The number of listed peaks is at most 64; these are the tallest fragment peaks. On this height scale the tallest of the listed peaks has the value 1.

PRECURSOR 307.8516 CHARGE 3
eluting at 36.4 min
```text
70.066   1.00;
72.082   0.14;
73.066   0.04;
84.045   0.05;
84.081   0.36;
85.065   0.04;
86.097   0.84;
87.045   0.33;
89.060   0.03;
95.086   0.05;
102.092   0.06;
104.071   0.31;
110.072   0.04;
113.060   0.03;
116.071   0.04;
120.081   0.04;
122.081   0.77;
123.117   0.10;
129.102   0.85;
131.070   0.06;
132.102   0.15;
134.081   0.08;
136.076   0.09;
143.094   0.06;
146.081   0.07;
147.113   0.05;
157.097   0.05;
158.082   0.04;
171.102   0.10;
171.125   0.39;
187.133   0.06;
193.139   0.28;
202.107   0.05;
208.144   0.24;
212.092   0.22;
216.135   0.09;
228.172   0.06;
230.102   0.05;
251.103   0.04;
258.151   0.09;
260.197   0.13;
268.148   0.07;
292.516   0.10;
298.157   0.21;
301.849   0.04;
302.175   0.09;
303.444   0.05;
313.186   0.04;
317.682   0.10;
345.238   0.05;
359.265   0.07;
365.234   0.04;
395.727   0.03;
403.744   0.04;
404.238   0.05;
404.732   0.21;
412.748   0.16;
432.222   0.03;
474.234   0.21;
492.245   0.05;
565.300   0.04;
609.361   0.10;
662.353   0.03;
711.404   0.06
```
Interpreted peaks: 70.066 [imm(P)], 86.097 [imm(L/I)], 84.081 [imm(K-NH3)], 412.748 [y7 2+], 132.102 [y1], 72.082 [imm(V)], 260.197 [y2], 609.361 [y5], 302.175 [precursor-NH3 3+], 136.076 [imm(Y)], 359.265 [y3], 404.238 [y7-NH3 2+], 157.097 [b3 2+], 313.186 [b3], 403.744 [y7-H2O 2+], 301.849 [precursor-H2O 3+], 395.727 [b7 2+], 662.353 [b6]
Likeliest peptide: PSKSYVKL (very strong)
Mass error: -0.2 ppm | Backbone bonds with an ion: 5 of 7 | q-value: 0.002 | Species: Homo sapiens | Precursor neutral mass: 920.533 Da

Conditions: Sample source (organism): Homo sapiens. Experimental condition: strain: HMy2.C1R transfected with HLA-B*40:02; material: B lymphoblastoid cells; extract: HLA class I-bound peptides (W6/32 immunoaffinity, acid elution). The peptides went into the measurement without being digested by a protease. Note that the data were acquired on Q Exactive with HCD fragmentation.